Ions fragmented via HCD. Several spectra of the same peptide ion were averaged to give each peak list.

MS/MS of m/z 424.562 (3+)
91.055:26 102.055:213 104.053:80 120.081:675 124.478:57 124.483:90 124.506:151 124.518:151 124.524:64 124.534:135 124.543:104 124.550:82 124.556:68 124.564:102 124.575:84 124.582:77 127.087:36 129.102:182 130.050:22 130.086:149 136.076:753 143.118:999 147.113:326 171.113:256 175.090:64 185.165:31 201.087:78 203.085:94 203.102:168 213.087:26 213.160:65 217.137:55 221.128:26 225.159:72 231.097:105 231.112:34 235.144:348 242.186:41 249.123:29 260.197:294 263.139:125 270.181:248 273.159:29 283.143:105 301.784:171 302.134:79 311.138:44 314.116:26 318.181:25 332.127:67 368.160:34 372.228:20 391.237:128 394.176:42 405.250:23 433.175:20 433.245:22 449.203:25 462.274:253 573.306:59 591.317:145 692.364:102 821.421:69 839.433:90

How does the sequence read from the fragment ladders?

Charge 3+ and m/z 424.562 put the neutral mass of the precursor at 1270.664 Da.

y series, reading in from the C-terminus, initial value water plus a proton (19.018):
y1 147.113: +128.095 = K
y2 260.197: +113.084 = L/I
y3 391.237: +131.040 = M
y4 462.274: +71.037 = A
y5 591.317: +129.043 = E
y6 692.364: +101.047 = T
y7 839.433: +147.069 = F
From the last y ion to the intact peptide (MH+): 432.24 = a stretch that the mass alone does not identify

Here is the b series, read from the N-terminus and starting from a proton (1.007):
b2 171.113: +170.106 = tentatively A + V, or G + L/I, order unknown
b3 270.181: +99.068 = V
b4 433.245: +163.064 = Y

Putting the steps together: <gap 170.106>VYFTEAMLK. This is not a full sequence. Read L as L or I.

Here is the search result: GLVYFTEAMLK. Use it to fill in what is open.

170.106 Da is GL, whose residues add up to 170.106.
Whole peptide: calculated 1270.663 Da, measured 1270.664.

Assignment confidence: 99%
Annotated peaks:
Imm-E 102.055
Imm-M 104.053
Imm-F 120.081
y1-H2O 129.102
y1-NH3 130.086
Imm-Y 136.076
a2 143.118
y1 147.113
b2 171.113
int AM-CO 175.090
int LV-CO 185.165
int EA 201.087
int AM 203.085
int TE-CO 203.102
int TE-H2O 213.087
int LV 213.160
int FT-CO 221.128
int TE 231.097
int FT-H2O 231.112
int VY-CO 235.144
a3 242.186
int FT 249.123
y2 260.197
int VY 263.139
b3 270.181
int YF-CO 283.143
int TEA 302.134
int YF 311.138
int EAM-H2O 314.116
int EAM 332.127
y3 391.237
a4 405.250
int TEAM 433.175
b4 433.245
int FTEA 449.203
y4 462.274
y5-H2O 573.306
y5 591.317
y6 692.364
y7-H2O 821.421
y7 839.433